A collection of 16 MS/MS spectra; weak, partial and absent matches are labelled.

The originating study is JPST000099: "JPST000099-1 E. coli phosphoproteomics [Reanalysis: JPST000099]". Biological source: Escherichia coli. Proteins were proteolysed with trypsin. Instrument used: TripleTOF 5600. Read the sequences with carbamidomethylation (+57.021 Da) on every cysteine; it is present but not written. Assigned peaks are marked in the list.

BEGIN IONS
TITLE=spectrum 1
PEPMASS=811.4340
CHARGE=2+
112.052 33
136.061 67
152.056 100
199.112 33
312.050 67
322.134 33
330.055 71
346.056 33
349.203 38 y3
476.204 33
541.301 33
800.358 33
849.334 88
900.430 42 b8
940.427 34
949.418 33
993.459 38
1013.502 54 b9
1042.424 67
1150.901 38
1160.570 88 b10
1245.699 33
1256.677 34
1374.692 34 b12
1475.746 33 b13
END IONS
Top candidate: NASVNREELFITTK
Certainty: strong
Close rivals: none
Modified residues: none
Elemental formula: C70H116N20O24
Theoretical neutral mass: 1620.8471 Da
Mass error: +3.9 ppm
Matched intensity: 24%
Bond coverage: 6 of 13
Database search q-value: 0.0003
Protein's organism: Escherichia coli

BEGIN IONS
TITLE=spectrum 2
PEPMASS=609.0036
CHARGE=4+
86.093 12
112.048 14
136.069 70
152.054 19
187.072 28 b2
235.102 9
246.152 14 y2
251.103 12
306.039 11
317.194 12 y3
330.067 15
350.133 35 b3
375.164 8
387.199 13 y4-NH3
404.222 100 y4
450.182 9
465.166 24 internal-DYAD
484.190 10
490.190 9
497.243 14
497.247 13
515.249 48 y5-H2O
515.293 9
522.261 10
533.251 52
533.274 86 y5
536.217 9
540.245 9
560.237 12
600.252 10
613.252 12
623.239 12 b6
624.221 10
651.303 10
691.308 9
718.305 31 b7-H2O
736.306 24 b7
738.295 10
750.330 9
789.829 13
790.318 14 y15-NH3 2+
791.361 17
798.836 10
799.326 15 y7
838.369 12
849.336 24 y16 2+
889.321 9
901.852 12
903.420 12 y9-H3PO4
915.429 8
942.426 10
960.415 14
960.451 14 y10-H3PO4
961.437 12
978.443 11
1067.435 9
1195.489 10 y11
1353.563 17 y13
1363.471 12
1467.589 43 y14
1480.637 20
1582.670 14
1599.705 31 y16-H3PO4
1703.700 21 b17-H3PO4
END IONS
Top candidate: ADYADSLTENGTHGSDS[Phospho]VESAAR
Certainty: moderate
Close rivals: ADYADSLTENGTHGS[Phospho]DSVESAAR - very weak
Localization is not certain.
Protein's organism: Escherichia coli

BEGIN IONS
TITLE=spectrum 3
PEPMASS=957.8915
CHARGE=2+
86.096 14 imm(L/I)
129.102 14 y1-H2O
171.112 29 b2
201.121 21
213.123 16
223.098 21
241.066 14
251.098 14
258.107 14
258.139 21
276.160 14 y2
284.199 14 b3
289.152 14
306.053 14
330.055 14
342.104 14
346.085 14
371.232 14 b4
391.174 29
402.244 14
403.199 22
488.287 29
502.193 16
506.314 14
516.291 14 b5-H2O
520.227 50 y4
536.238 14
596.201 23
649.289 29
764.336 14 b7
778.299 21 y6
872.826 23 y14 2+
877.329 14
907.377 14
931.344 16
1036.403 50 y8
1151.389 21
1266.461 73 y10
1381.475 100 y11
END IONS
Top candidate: LGLSYDDDEEEEEDEK
Certainty: very strong
Close rivals: none
Modified residues: none
Elemental formula: C78H115N17O39
Theoretical neutral mass: 1913.7538 Da
Mass error: +7.6 ppm
Matched intensity: 50%
Bond coverage: 10 of 15
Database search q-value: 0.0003
Protein's organism: Escherichia coli

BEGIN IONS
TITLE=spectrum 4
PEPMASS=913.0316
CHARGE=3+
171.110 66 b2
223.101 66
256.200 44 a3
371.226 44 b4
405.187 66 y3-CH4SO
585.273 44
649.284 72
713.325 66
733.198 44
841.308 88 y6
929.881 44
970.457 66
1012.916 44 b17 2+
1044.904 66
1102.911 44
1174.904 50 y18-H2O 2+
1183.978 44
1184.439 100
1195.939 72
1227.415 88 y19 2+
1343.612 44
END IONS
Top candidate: LGLSYDDDEEEEEDEKQEDM[Oxidation]M[Oxidation]R
Certainty: weak
Close rivals: none

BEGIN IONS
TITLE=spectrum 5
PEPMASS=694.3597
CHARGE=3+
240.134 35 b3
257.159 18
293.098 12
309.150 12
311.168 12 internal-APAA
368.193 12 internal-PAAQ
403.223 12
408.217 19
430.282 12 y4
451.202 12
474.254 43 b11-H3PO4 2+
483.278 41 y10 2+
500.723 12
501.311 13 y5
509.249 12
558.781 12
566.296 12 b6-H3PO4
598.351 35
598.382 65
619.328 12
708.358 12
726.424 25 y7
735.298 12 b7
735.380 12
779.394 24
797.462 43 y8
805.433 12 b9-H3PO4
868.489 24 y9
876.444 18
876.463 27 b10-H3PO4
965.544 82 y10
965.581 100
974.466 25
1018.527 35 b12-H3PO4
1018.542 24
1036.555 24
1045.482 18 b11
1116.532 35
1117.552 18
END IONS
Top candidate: APAKES[Phospho]APAAAAPAAQPALAAR
Certainty: very strong
Close rivals: none
Modified residues: phosphorylation on S6
Elemental formula: C87H146N27O30P
Theoretical neutral mass: 2080.0467 Da
Mass error: +5.1 ppm
Matched intensity: 47%
Bond coverage: 9 of 21
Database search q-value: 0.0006
Protein's organism: Escherichia coli

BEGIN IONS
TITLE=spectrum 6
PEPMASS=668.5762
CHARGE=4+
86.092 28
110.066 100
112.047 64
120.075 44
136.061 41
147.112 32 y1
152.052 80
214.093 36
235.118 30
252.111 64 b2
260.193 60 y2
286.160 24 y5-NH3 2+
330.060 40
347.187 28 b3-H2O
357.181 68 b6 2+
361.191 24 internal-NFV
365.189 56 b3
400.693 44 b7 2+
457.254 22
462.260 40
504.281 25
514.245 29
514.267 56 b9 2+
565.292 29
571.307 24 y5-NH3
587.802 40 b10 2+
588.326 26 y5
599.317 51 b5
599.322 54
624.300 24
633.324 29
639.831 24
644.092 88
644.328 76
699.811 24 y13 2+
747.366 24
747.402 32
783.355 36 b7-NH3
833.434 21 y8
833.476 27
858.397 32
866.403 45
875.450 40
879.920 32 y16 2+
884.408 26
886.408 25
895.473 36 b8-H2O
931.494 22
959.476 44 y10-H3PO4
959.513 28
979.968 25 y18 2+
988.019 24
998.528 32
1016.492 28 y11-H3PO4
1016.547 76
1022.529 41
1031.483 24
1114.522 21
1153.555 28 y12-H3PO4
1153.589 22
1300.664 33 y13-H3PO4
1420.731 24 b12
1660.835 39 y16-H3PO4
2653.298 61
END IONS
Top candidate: HNLPHNSLNFVFHGGS[Phospho]GSTAQEIK
Certainty: moderate
Close rivals: HNLPHNSLNFVFHGGSGS[Phospho]TAQEIK - very weak; HNLPHNSLNFVFHGGSGST[Phospho]AQEIK - very weak
Localization is not certain.
Protein's organism: Escherichia coli

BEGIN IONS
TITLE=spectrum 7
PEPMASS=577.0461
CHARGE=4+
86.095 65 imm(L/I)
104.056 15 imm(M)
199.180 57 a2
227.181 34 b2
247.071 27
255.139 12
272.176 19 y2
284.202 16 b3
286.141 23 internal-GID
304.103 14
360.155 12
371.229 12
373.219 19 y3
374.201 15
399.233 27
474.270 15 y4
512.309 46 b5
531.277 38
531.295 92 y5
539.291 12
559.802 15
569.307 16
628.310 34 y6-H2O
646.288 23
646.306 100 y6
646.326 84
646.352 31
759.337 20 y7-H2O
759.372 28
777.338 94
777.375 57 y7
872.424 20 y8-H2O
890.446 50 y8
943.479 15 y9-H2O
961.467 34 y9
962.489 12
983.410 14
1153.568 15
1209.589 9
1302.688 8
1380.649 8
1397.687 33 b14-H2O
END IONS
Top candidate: IIGIDLGTTNSCVAIMDGTTPR
Certainty: strong
Close rivals: none
Modified residues: only the fixed ones
Elemental formula: C96H165N27O34S2
Theoretical neutral mass: 2304.1454 Da
Mass error: +4.3 ppm
Matched intensity: 59%
Bond coverage: 11 of 21
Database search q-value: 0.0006
Protein's organism: Escherichia coli

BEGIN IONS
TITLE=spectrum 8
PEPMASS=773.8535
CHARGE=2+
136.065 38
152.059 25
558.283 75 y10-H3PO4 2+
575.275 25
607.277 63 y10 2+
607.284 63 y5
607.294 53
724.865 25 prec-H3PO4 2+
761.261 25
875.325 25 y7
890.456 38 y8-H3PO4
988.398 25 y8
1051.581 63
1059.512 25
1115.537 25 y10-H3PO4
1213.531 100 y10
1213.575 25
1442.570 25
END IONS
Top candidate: YGIPQIS[Phospho]TGDM[Oxidation]LR
Certainty: moderate
Close rivals: YGIPQIST[Phospho]GDM[Oxidation]LR - very weak
Localization is not certain.
Protein's organism: Escherichia coli

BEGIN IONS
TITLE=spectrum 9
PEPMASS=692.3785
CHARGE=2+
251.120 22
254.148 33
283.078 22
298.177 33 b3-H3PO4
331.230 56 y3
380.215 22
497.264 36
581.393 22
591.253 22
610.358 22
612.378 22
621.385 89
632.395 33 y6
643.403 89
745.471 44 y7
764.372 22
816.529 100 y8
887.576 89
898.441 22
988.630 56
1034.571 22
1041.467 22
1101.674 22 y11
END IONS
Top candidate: TT[Phospho]LTAAITTVLAK
Certainty: weak
Close rivals: TTLT[Phospho]AAITTVLAK - very weak; T[Phospho]TLTAAITTVLAK - very weak
Localization is not certain.
Protein's organism: Escherichia coli

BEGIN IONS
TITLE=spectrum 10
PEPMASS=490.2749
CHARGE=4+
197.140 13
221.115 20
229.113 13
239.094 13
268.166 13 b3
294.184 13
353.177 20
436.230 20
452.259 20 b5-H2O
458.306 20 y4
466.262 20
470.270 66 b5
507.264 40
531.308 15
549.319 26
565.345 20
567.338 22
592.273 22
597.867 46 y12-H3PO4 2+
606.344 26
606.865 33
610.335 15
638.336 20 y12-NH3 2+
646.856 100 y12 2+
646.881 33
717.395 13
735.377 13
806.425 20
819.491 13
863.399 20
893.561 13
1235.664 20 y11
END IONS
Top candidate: GPLTTPVGGGIRS[Phospho]LNVALR
Certainty: moderate
Close rivals: GPLTT[Phospho]PVGGGIRSLNVALR - very weak; GPLT[Phospho]TPVGGGIRSLNVALR - very weak
Localization is not certain.
Protein's organism: Escherichia coli

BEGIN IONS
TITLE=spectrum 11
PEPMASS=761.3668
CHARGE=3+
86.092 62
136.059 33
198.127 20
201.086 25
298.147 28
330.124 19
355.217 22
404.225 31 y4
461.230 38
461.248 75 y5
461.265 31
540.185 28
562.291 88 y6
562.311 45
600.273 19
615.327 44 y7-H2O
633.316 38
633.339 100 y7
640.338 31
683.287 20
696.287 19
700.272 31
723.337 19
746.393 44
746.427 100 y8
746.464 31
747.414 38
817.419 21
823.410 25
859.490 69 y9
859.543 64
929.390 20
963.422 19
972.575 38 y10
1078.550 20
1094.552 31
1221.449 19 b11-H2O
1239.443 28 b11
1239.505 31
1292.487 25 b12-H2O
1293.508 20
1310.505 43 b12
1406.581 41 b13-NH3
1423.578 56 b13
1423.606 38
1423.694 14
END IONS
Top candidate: LNGDNGEYTCDALIIATGASAR
Certainty: strong
Close rivals: none
Modified residues: only the fixed ones
Elemental formula: C94H152N28O36S
Theoretical neutral mass: 2281.0645 Da
Mass error: +6.2 ppm
Matched intensity: 44%
Bond coverage: 8 of 21
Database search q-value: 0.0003
Protein's organism: Escherichia coli

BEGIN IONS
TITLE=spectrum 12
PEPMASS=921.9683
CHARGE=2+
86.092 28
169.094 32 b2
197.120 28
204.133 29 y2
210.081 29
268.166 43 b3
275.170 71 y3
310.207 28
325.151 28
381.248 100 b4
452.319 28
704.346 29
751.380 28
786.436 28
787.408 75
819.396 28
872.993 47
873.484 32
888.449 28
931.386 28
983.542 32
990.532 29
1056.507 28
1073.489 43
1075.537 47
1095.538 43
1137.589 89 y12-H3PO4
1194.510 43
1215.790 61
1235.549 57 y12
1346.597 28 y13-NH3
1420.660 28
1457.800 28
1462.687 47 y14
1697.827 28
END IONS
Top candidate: APVIVQFSNGGAS[Phospho]FIAGK
Certainty: moderate
Close rivals: APVIVQFS[Phospho]NGGASFIAGK - very weak
Localization is not certain.
Protein's organism: Escherichia coli

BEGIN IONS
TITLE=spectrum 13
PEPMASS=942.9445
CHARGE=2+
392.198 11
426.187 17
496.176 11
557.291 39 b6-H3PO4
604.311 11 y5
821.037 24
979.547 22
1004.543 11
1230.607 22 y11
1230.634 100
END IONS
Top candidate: S[Phospho]SSSLLPELSAEANPFR
Certainty: very weak
Close rivals: SSSS[Phospho]LLPELSAEANPFR - very weak; SSS[Phospho]SLLPELSAEANPFR - very weak; SS[Phospho]SSLLPELSAEANPFR - very weak
Localization is not certain.

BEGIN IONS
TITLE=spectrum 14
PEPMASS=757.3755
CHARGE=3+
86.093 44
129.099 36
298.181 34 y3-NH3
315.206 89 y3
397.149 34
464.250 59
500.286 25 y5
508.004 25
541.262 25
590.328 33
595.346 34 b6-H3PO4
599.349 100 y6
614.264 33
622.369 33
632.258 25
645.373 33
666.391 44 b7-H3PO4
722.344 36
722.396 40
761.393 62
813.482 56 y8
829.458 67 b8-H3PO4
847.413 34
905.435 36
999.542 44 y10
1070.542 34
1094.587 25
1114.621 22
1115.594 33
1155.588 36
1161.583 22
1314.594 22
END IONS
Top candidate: TT[Phospho]PSIIAYTQDGETLVGQPAK
Certainty: weak
Close rivals: TTPS[Phospho]IIAYTQDGETLVGQPAK - very weak; T[Phospho]TPSIIAYTQDGETLVGQPAK - very weak
Localization is not certain.
Protein's organism: Escherichia coli

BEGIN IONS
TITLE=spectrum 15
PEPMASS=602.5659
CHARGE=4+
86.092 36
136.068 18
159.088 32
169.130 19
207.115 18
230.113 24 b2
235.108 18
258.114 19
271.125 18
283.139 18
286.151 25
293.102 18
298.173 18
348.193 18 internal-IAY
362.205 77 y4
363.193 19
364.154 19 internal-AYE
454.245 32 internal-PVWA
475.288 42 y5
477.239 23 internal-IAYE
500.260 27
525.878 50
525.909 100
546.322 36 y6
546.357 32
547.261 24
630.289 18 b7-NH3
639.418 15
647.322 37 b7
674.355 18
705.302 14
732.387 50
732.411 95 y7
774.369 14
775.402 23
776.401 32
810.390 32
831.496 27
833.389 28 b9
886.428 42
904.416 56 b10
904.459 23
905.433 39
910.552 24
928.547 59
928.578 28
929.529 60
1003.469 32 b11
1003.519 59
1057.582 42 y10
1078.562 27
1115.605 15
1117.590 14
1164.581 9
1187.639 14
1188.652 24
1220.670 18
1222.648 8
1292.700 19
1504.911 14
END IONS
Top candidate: TQGAAAFEGAVIAYEPVWAIGTGK
Certainty: strong
Close rivals: none
Modified residues: none
Elemental formula: C111H167N27O33
Theoretical neutral mass: 2406.2220 Da
Mass error: +5.2 ppm
Matched intensity: 32%
Bond coverage: 10 of 23
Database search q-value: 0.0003
Protein's organism: Escherichia coli

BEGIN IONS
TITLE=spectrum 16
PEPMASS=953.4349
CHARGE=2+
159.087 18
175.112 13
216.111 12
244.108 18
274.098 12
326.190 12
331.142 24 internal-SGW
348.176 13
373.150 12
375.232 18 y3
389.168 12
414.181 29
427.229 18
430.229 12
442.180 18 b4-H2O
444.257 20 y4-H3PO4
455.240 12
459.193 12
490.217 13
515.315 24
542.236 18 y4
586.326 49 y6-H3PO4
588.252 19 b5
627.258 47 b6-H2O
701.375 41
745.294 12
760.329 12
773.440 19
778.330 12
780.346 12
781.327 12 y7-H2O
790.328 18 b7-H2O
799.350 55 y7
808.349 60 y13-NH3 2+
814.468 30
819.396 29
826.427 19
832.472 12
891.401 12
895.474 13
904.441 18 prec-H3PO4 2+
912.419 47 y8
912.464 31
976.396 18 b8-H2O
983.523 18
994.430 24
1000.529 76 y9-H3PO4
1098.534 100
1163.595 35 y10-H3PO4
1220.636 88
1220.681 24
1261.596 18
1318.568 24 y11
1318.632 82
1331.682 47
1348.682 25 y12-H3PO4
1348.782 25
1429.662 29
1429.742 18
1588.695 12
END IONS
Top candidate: ESGWQGYWIDAAS[Phospho]SLR
Certainty: strong
Close rivals: ESGWQGYWIDAASS[Phospho]LR - very weak
Localization is not certain.
Modified residues: phosphorylation on S13
Elemental formula: C82H117N22O29P
Theoretical neutral mass: 1904.8094 Da
Mass error: +24.0 ppm
Matched intensity: 38%
Bond coverage: 5 of 15
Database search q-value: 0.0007
Protein's organism: Escherichia coli